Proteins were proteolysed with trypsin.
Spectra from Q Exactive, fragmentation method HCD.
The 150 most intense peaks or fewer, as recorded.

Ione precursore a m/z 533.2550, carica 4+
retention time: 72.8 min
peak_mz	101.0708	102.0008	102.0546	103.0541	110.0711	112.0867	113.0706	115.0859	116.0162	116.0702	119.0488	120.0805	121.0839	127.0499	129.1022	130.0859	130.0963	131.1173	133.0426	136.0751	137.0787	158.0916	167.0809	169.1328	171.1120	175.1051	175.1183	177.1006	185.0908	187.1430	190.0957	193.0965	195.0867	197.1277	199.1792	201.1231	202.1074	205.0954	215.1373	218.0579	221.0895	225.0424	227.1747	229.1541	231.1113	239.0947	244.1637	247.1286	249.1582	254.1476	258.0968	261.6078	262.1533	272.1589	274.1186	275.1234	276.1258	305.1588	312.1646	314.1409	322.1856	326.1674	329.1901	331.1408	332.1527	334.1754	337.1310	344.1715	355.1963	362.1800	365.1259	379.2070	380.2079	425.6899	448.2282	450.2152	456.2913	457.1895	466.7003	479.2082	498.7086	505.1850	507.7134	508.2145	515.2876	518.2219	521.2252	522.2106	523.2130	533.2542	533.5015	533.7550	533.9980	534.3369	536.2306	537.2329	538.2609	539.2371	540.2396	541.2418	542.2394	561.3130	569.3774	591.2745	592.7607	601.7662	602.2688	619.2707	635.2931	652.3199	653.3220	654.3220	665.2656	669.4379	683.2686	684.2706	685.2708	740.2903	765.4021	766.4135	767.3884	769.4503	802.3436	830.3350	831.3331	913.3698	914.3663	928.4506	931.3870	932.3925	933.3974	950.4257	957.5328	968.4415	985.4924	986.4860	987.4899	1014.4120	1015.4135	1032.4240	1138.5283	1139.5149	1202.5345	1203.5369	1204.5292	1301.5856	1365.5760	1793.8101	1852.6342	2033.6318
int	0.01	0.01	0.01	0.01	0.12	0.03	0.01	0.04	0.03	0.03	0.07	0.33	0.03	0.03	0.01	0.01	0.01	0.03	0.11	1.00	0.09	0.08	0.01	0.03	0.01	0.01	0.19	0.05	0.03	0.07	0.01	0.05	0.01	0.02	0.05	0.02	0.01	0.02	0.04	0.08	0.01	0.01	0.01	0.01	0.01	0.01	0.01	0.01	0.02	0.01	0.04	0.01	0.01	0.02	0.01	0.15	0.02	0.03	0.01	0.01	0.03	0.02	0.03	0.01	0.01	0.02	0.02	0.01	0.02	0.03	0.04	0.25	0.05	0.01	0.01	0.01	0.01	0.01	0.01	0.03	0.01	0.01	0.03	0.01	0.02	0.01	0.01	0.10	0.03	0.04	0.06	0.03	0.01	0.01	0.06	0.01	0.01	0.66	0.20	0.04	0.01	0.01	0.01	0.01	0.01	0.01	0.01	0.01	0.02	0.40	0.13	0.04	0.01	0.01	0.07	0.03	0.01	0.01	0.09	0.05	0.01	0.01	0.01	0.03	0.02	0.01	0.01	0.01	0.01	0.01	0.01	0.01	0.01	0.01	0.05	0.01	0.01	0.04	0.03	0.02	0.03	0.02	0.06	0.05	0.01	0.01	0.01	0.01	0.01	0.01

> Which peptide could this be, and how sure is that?
HHGFGM(+15.99)FTTLGYLIC(+57.02)GFR
Posterior probability: 99%

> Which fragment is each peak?
110.07 is imm(H) | 112.09 is imm(R-NH3) | 120.08 is imm(F) | 121.08 is imm(F) 13C | 133.04 is imm(C(cam)) | 136.08 is imm(Y) | 137.08 is imm(Y) 13C | 158.09 is y1-NH3 | 171.11 is int LG | 175.12 is y1 | 177.10 is int GF-CO | 187.14 is int TL-CO | 193.10 is int GY-CO | 195.09 is int HG | 197.13 is int TL-H2O | 199.18 is int LI-CO | 205.10 is int GF | 215.14 is int TL | 218.06 is int C(+57.02)G | 221.09 is int GY | 227.17 is int LI | 247.13 is a2 | 254.15 is int TLG-H2O | 261.61 is y4-NH3++ | 272.16 is int TLG | 274.12 is int IC(+57.02) | 275.12 is b2 | 276.13 is b2 13C | 305.16 is y2-NH3 | 322.19 is y2 | 331.14 is int IC(+57.02)G | 334.18 is int LGY | 362.18 is y3-NH3 | 365.13 is int C(+57.02)GF | 379.21 is y3 | 380.21 is y3 13C | 457.19 is b8-H2O++ | 479.21 is b4 | 507.71 is b9-H2O++ | 508.21 is b9-H2O++ 13C | 518.22 is b5-H2O | 521.23 is y4-H2O | 522.21 is y4-NH3 | 523.21 is y4-NH3 13C | 533.25 is parent++++ | 533.50 is parent++++ 13C | 533.76 is parent++++ 13C2 | 536.23 is b5 | 537.23 is b5 13C | 539.24 is y4 | 540.24 is y4 13C | 541.24 is y4 13C2 | 592.76 is b11-H2O++ | 601.77 is b11++ | 602.27 is b11++ 13C | 619.27 is b6-CH4SO | 635.29 is y5-NH3 | 652.32 is y5 | 653.32 is y5 13C | 654.32 is y5 13C2 | 665.27 is b6-H2O | 683.27 is b6 | 684.27 is b6 13C | 685.27 is b6 13C2 | 765.40 is y6 | 802.34 is a7 | 830.34 is b7 | 831.33 is b7 13C | 913.37 is b8-H2O | 914.37 is b8-H2O 13C | 928.45 is y16++ | 931.39 is b8 | 932.39 is b8 13C | 933.40 is b8 13C2 | 985.49 is y8 | 1014.41 is b9-H2O | 1015.41 is b9-H2O 13C | 1032.42 is b9 | 1202.53 is b11 | 1203.54 is b11 13C

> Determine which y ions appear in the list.
y1, y2, y3, y4, y5, y6, y8 and y16.